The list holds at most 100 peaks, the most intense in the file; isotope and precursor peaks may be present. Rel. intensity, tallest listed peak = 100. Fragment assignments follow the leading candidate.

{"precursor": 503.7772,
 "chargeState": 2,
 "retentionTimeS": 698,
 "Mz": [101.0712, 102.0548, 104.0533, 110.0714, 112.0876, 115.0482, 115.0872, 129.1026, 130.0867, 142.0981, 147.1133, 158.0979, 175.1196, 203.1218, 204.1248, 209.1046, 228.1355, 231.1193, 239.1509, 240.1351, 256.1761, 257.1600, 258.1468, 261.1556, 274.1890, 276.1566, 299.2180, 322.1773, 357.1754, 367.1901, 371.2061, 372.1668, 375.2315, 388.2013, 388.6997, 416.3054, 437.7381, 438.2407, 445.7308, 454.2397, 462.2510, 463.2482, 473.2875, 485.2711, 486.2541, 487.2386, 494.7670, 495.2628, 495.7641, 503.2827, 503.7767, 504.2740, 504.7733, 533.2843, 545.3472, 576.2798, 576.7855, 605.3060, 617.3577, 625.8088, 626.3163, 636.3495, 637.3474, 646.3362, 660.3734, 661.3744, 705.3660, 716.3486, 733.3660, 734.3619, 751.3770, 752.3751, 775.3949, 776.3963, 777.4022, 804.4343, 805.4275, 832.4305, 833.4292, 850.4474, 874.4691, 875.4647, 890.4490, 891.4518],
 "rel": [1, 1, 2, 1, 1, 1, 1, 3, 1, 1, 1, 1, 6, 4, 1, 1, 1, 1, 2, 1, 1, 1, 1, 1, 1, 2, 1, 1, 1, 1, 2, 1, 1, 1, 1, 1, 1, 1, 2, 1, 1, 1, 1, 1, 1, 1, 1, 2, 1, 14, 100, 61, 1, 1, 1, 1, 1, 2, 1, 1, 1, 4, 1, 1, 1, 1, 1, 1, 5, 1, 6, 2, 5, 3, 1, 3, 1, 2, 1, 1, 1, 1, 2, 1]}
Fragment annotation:
mz,ion
175.1196,y1
274.1890,y2
473.2875,y4
636.3495,y5
751.3770,y6
454.2397,y7²⁺
256.1761,b2
371.2061,b3
605.3060,b5
733.3660,b6
367.1901,b6²⁺
832.4305,b7
257.1600,y2-NH3
890.4490,y7-NH3
445.7308,y7-NH3²⁺
239.1509,b2-NH3
705.3660,a6
804.4343,a7
494.7670,prec-H2O²⁺
495.2628,prec-NH3²⁺
503.7767,prec²⁺
228.1355,internal QV
101.0712,Q immonium
112.0876,R-NH3 immonium
495.7641,prec-NH3²⁺ iso1
504.2740,prec²⁺ iso1
504.7733,prec²⁺ iso2
637.3474,y5 iso1
752.3751,y6 iso1
833.4292,b7 iso1
891.4518,y7-NH3 iso1
Interpretation: VRDYAQVR
Confidence: 99%
Modifications: none
Elemental formula: C43H71N15O13
Cleavages seen: 7 of 7
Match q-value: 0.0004
Protein match: Holliday junction branch migration complex subunit RuvB (ruvB, A0A1M6H730)
Measured neutral mass: 1005.540 Da
Order not fixed by the main ion series: none

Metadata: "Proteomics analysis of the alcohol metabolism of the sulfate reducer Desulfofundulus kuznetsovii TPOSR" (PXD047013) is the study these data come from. Taxon: Desulfofundulus sp. TPOSR. Sample details: strain: TPOSR (DSM 110707); genome: GCF_011393055.1; material: cells; treatment: lactate (20 mM) as electron donor; time: mid-exponential phase. The protein sample was treated with trypsin for digestion. Fragmentation by HCD; spectra measured on Orbitrap Exploris 480.